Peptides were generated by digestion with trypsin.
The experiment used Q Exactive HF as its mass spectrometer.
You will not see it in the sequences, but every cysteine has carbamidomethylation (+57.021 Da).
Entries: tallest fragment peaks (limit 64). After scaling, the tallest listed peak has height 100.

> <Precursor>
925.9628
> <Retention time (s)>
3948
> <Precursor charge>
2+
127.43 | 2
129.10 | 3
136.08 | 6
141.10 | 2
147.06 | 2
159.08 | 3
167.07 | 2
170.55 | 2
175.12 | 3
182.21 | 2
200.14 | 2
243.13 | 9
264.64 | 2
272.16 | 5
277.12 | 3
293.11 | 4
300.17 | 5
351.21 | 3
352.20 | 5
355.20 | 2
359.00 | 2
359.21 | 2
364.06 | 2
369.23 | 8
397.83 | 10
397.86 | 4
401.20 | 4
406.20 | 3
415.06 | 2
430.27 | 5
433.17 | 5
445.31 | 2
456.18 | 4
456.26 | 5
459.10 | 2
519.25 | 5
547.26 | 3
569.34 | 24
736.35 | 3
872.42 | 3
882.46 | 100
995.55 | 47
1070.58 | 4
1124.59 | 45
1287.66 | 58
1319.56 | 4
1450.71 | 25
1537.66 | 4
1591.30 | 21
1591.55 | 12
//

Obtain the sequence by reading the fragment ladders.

The precursor at m/z 925.9628, charge 2+, has a neutral mass of 1849.911 Da.

y ions: C-terminus first, starting mass water plus a proton (19.018):
y1 175.12: +156.10 = R
y3 369.23: +194.11 = possibly P + P
y4 456.26: +87.03 = S
y5 569.34: +113.08 = L/I
y ion 882.46: +313.12 = unidentified residues
y ion 995.55: +113.09 = L/I
y ion 1124.59: +129.04 = E
y ion 1287.66: +163.07 = Y
y ion 1450.71: +163.05 = Y
Between the last y ion and the whole peptide (MH+): 400.21 = unidentified residues

b ladder, read from the N-terminal end, beginning with a proton (1.007):
b2 159.08: +158.07 = perhaps A + S, or G + T (order unknown)
b3 272.16: +113.08 = L/I
b4 401.20: +129.04 = E

The steps fix [158.07]LEYYEL[313.12]LS[194.11]R, where a mass stands for residues that they leave open. L stands for leucine or isoleucine, which have the same mass.

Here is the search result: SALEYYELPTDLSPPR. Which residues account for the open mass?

SA weighs 158.069, for the gap of 158.07.
PTD weighs 313.127, for the gap of 313.12.
PP weighs 194.106, for the gap of 194.11.
Total: 1849.910 Da calculated, 1849.911 Da from the precursor.

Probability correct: 99%
Peak labels:
* 136.08 = imm. Y
* 159.08 = b2
* 175.12 = y1
* 243.13 = internal-LE
* 272.16 = b3
* 293.11 = internal-EY
* 351.21 = y3-H2O
* 352.20 = y3-NH3
* 369.23 = y3
* 401.20 = b4
* 406.20 = internal-LEY
* 456.18 = internal-EYY
* 456.26 = y4
* 569.34 = y5
* 882.46 = y8
* 995.55 = y9
* 1124.59 = y10
* 1287.66 = y11
* 1450.71 = y12